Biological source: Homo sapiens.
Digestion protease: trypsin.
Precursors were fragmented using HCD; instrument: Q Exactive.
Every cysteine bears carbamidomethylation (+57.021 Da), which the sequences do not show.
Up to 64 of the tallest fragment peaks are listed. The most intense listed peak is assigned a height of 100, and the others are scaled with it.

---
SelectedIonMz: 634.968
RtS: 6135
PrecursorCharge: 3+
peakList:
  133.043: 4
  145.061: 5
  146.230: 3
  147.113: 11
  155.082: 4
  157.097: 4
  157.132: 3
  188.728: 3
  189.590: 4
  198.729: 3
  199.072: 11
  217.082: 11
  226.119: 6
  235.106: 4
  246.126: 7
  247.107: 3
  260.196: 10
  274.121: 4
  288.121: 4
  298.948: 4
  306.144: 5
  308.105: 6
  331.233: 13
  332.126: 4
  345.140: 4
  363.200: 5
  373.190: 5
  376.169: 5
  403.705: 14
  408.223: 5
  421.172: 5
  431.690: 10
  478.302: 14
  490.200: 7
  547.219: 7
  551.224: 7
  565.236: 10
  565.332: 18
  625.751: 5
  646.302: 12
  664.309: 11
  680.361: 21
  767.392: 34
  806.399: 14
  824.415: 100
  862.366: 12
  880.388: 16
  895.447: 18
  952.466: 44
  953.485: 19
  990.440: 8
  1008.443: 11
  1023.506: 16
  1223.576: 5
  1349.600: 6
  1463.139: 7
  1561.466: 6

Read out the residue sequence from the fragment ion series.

Precursor: m/z 634.968; charge: 3+; neutral mass: 1901.882 Da.

For the y series, read from the C-terminus and start from water plus a proton (19.018):
y1 147.113: +128.095 = K
y2 260.196: +113.083 = L/I
y3 331.233: +71.037 = A
y4 478.302: +147.069 = F
y5 565.332: +87.030 = S
y6 680.361: +115.029 = D
y7 767.392: +87.031 = S
y8 824.415: +57.023 = G
y9 895.447: +71.032 = A
y10 952.466: +57.019 = G
y11 1023.506: +71.040 = A
The gap from the last y ion to the whole peptide (MH+) is 879.38, which corresponds to a gap (residues unknown)

b ladder from the N-terminus, baseline proton = 1.007:
b ion 157.097: +156.090 = a mass that would fit R, or G + V
b ion 551.224: +394.127 = a gap (residues unknown)
b ion 664.309: +113.085 = L/I
b ion 880.388: +216.079 = a mass that would fit D + T, or E + S
b ion 1008.443: +128.055 = a mass that would fit Q, or A + G

The steps fix [gap 156.090][gap 394.127]L[gap 216.079]AGAGSDSFALK, where a mass stands for residues that they leave open. L is written for L/I.

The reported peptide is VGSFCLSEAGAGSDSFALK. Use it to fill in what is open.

Gap 156.090 -> VG (156.090)
Gap 394.127 -> SFC[Carbamidomethyl] (394.131)
Gap 216.079 -> SE (216.075)
Total: 1901.883 Da calculated, 1901.882 Da from the precursor.

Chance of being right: 99%
Peak identities:
m/z 133.043: immonium C(cam)
m/z 145.061: internal GS
m/z 147.113: y1
m/z 157.097: b2
m/z 199.072: internal SE-H2O
m/z 217.082: internal SE
m/z 226.119: b3-H2O
m/z 235.106: internal SF
m/z 246.126: internal CL-CO
m/z 260.196: y2
m/z 274.121: internal CL
m/z 306.144: internal SFA
m/z 308.105: internal FC
m/z 331.233: y3
m/z 345.140: internal SEAG
m/z 373.190: b4-H2O
m/z 403.705: y8-H2O^2
m/z 421.172: internal DSFA
m/z 478.302: y4
m/z 551.224: b5
m/z 565.332: y5
m/z 646.302: b6-H2O
m/z 664.309: b6
m/z 680.361: y6
m/z 767.392: y7
m/z 806.399: y8-H2O
m/z 824.415: y8
m/z 862.366: b8-H2O
m/z 880.388: b8
m/z 895.447: y9
m/z 952.466: y10
m/z 990.440: b10-H2O
m/z 1008.443: b10
m/z 1023.506: y11